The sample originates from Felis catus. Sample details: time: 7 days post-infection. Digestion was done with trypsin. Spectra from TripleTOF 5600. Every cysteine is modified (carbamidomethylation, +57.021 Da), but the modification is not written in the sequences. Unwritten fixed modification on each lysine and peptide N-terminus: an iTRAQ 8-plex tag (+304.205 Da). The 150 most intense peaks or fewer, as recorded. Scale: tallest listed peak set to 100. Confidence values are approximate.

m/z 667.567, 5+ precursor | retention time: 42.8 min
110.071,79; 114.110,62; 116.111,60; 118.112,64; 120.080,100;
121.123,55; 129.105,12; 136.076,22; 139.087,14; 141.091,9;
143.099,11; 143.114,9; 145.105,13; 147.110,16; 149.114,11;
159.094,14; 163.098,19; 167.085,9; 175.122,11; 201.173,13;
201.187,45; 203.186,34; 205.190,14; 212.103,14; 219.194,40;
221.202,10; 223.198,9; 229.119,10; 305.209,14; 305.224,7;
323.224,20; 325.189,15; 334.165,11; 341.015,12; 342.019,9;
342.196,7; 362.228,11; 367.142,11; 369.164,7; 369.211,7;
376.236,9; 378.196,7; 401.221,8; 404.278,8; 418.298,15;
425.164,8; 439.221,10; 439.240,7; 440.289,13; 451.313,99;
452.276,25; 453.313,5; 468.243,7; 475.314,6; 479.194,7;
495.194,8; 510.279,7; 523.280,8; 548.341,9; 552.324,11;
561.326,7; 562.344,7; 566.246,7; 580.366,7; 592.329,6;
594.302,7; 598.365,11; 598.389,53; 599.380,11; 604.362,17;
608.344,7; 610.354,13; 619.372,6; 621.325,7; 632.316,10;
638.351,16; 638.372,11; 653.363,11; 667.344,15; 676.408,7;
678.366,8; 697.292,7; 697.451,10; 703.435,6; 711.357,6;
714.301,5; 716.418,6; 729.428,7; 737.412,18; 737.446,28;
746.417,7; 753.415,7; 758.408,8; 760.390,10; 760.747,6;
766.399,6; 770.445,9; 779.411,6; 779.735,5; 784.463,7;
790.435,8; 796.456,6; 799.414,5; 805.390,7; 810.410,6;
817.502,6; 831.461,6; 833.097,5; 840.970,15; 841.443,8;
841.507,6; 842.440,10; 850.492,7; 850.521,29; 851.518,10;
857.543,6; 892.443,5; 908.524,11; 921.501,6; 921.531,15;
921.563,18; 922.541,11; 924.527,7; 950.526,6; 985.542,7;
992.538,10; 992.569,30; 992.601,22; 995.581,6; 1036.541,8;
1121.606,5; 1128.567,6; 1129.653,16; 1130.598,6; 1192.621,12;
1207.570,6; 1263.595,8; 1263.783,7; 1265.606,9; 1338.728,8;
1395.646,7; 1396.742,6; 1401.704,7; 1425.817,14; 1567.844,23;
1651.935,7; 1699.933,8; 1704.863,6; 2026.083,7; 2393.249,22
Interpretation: FWVLAAHPNLNLFAAGHDGGMIVFK (prob. 0.99)
Explained intensity: 33%
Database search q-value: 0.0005
Protein: Coatomer subunit alpha (COPA, A0ABI7WVH3)
Position in protein: 294-318
Protein's organism: Felis catus
Precursor neutral mass: 3332.799 Da
Labelled peaks: 451.31 (y1 +K); 598.39 (y2 +F); 697.45 (y3 +V); 452.28 (b1 +F); 638.35 (b2 +W); 850.52 (b4 +VL); 921.56 (b5 +A); 992.60 (b6 +A); 1129.65 (b7 +H); 1567.84 (b11); 840.97 (b12++ +L); 985.54 (b15++ +FAA); 760.39 (b18+++ +GHD); 779.41 (b19+++ +G); 2393.25 (b20 +G); 610.35 (a2); 325.19 (internal PNL); 401.22 (internal GMIV); 110.07 (immonium H); 159.09 (immonium W); 114.11 (reporter); 116.11 (reporter); 118.11 (reporter); 851.52 (b4 isotope)